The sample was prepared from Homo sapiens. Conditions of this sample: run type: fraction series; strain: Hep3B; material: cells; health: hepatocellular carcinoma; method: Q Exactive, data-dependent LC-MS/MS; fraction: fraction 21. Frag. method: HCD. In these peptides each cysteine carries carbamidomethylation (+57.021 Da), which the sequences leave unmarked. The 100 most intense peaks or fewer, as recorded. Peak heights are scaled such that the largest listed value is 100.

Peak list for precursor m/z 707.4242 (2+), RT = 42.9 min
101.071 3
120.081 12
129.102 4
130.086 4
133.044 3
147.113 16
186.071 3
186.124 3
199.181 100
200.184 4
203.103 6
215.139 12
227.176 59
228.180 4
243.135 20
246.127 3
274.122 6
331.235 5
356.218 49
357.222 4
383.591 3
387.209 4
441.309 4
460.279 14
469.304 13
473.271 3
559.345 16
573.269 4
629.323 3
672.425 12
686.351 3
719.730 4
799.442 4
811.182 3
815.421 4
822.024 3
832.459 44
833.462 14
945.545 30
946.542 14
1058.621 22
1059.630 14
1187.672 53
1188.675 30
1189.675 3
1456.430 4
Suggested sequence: IIELLCIVEALK
Chance of being right: 0.99
Alternatives: none found
Mods: only the fixed ones
Calculated monoisotopic mass: 1412.8313 Da
Precursor error: +1.8 ppm
Share of listed intensity explained: 91%
Protein: CD2-associated protein (CD2AP, Q9Y5K6)
Location: 590-601
Organism: Homo sapiens
Fragment annotation: y1-H2O 129.102, y1-NH3 130.086, imm(C(cam)) 133.044, y1 147.113, a2 199.181, a2 M+1 200.184, internal-IE-CO 215.139, b2 227.176, b2 M+1 228.180, internal-IE 243.135, internal-LC-CO 246.127, internal-LC 274.122, y3 331.235, b3 356.218, b3 M+1 357.222, internal-LLC 387.209, a4 441.309, y4 460.279, b4 469.304, y8 2+ 473.271, y5 559.345, y6 672.425, y7 832.459, y7 M+1 833.462, y8 945.545, y8 M+1 946.542, y9 1058.621, y9 M+1 1059.630, y10 1187.672, y10 M+1 1188.675, y10 M+2 1189.675